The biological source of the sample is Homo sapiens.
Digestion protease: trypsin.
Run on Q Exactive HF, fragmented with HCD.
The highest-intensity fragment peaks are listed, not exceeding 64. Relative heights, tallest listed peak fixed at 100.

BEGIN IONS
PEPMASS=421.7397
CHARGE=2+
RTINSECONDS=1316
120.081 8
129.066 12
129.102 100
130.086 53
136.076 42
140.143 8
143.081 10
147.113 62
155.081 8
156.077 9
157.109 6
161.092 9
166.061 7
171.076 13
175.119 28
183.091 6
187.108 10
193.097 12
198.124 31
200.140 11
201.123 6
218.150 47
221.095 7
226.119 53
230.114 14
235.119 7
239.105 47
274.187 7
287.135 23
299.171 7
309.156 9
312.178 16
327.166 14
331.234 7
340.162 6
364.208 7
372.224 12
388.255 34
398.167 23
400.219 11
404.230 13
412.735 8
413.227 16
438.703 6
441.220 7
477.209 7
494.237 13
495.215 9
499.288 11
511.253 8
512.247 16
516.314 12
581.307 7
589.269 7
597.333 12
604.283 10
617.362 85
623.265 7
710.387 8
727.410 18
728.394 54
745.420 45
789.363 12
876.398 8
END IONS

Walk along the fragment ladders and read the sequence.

At charge 2+, a precursor m/z of 421.7397 gives a neutral mass of 841.465 Da.

The y-ion series, read from the C-terminus, with a start of 19.018 (water plus a proton):
y1 147.113: +128.095 = K
y2 218.150: +71.037 = A
y3 331.234: +113.084 = L/I
y4 388.255: +57.021 = G
y5 516.314: +128.059 = Q
y6 617.362: +101.048 = T
y7 745.420: +128.058 = Q
How far from the last y ion to MH+? 97.05 = P

In the b series, reading runs from the N-terminus and begins at a proton (1.007):
b2 226.119: +225.112 = a gap, perhaps P + Q
b3 327.166: +101.047 = T
b5 512.247: +185.081 = a gap, perhaps A + N, or G + Q
Whole peptide (MH+, less water) minus the last b ion: 312.21 = a mass that would fit R + R

The match is the peptide PQTQGLAK. Its calculated mass is 841.466 Da. Telling L from I takes more than these masses.

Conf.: very high, 99%
Peak annotations:
- 147.113: y1
- 218.150: y2
- 331.234: y3
- 388.255: y4
- 516.314: y5
- 617.362: y6
- 745.420: y7
- 226.119: b2
- 327.166: b3
- 512.247: b5
- 129.102: y1-H2O
- 130.086: y1-NH3
- 200.140: y2-H2O
- 201.123: y2-NH3
- 499.288: y5-NH3
- 727.410: y7-H2O
- 728.394: y7-NH3
- 364.208: y7-H2O++
- 309.156: b3-H2O
- 494.237: b5-H2O
- 495.215: b5-NH3
- 198.124: a2
- 299.171: a3
- 412.735: p-H2O++
- 413.227: p-NH3++
- 230.114: internal QT
- 287.135: internal TQG
- 400.219: internal TQGL